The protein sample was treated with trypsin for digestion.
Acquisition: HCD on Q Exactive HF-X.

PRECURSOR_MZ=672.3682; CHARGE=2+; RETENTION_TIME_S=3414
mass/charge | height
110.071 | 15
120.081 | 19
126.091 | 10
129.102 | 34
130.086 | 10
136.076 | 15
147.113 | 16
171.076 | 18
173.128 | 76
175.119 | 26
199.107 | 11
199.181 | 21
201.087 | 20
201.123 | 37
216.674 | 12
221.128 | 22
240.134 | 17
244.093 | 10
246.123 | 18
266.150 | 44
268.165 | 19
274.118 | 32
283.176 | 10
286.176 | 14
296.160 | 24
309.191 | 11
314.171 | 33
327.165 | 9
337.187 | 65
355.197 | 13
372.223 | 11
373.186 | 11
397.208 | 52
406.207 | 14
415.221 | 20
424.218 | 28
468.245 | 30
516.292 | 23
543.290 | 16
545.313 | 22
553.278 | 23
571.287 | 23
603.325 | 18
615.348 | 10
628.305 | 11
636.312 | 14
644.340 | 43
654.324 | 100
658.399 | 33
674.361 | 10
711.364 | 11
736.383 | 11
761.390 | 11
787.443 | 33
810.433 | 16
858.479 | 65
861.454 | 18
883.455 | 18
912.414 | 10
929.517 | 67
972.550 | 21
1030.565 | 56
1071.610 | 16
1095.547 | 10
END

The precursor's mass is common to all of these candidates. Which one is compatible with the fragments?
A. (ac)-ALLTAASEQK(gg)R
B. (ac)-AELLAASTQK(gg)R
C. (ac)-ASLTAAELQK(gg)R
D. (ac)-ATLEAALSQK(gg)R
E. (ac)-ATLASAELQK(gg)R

C, peptide (ac)-ASLTAAELQK(gg)R. b and y ions matched in the spectrum: 4 for A, 2 for B, 10 for C, 2 for D and 5 for E.

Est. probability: 99%
Assignments:
y1	175.12
b2	201.09
a3	286.18
b3-H2O	296.16
b3	314.17
b4-H2O	397.21
b4	415.22
b5-H2O	468.25
y3	545.31
y4	658.40
y5	787.44
y6	858.48
y7	929.52
y8	1030.57